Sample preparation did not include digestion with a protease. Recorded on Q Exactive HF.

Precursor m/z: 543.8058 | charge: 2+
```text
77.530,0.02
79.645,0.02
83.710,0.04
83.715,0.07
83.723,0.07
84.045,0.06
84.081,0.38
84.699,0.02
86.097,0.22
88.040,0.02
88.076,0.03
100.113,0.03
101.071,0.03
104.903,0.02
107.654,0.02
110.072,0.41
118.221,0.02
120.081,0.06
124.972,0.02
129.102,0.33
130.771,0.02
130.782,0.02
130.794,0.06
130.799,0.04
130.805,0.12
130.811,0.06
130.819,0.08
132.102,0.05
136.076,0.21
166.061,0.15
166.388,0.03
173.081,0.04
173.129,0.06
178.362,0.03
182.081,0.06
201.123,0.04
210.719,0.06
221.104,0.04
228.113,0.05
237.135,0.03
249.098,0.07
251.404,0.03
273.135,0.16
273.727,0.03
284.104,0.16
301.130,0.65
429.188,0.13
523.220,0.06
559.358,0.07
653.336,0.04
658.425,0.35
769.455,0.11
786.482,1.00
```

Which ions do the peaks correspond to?
y7 at 786.482 | b2 at 301.130 | imm. H at 110.072 | y6 at 658.425 | imm. L/I at 86.097 | imm. Y at 136.076 | a2 at 273.135 | b3 at 429.188 | y7-NH3 at 769.455 | y5 at 559.358 | imm. Q-NH3 at 84.045 | internal VT-CO at 173.129 | y1 at 132.102 | internal VT at 201.123 | imm. Q at 101.071

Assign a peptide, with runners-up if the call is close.
1. YHQVTRAVL - 0.95

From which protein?
TAF6-like RNA polymerase II p300/CBP-associated factor-associated factor 65 kDa subunit 6L (TAF6L, Q9Y6J9), residues 161 to 169.

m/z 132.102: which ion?
Identity of m/z 132.102: y1 - the last residue (L), charge 1+.

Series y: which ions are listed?
y1, y5, y6 and y7.